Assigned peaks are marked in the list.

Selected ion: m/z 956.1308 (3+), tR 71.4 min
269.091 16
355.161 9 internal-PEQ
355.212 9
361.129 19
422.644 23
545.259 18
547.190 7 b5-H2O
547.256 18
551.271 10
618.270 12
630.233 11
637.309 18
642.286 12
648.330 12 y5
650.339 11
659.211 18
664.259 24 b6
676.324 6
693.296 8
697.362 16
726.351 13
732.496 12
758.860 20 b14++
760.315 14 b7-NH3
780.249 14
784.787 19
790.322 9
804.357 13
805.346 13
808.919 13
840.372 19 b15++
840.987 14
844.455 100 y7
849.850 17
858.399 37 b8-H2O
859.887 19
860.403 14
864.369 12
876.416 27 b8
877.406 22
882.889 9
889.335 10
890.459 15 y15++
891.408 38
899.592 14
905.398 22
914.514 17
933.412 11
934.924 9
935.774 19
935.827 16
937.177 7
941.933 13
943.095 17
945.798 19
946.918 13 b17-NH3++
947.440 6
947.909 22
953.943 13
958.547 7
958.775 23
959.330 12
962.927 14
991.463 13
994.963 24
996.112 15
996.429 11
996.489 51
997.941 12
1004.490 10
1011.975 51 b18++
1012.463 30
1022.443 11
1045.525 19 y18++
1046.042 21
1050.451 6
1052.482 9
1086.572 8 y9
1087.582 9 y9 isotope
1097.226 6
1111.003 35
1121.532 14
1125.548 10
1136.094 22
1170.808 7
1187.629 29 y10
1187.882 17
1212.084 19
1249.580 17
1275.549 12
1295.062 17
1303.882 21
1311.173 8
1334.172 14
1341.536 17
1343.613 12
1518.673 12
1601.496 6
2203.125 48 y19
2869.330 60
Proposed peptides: {"SSEM(+15.99)NVLVPNKDGEYTEIPVPEQFK": 0.90}
Precursor mass error: -1.3 ppm
Bond coverage: 9 of 24
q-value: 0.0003
Neutral mass: 2865.371 Da

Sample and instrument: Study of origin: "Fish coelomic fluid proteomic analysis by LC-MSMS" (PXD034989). The sample was digested using trypsin. Acquisition was done on timsTOF Pro.